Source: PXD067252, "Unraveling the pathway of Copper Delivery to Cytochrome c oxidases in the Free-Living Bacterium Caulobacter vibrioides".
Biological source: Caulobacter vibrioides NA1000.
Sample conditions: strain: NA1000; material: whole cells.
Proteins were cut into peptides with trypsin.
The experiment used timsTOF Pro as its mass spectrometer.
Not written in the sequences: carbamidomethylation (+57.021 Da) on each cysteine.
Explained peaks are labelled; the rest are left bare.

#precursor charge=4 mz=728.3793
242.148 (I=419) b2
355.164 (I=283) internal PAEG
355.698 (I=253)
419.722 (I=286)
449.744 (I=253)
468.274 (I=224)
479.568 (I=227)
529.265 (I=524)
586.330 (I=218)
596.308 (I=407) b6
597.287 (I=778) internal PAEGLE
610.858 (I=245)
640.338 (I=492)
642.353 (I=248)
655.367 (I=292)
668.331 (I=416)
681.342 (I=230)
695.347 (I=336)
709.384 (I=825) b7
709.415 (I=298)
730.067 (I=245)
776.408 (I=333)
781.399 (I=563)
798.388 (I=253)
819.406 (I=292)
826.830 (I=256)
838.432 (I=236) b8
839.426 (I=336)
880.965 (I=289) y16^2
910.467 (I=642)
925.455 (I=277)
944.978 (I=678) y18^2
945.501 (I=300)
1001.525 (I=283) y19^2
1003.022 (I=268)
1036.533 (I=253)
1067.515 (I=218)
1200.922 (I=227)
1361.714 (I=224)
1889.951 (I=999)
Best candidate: IQPAEGLEAIGATDLAIEAATENEEVKK
Certainty: 90%
Modifications: none | Formula: C125H208N32O47 | Monoisotopic mass: 2909.4870 Da | Precursor mass error: +0.4 ppm | Share of listed intensity explained: 29% | Bonds covered: 7 of 27 | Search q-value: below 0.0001 | Source protein: 3-hydroxybutyryl-CoA dehydrogenase (CCNA_00752, A0A0H3C7Q1) | Position in protein: 72-99 | Taxon: Caulobacter vibrioides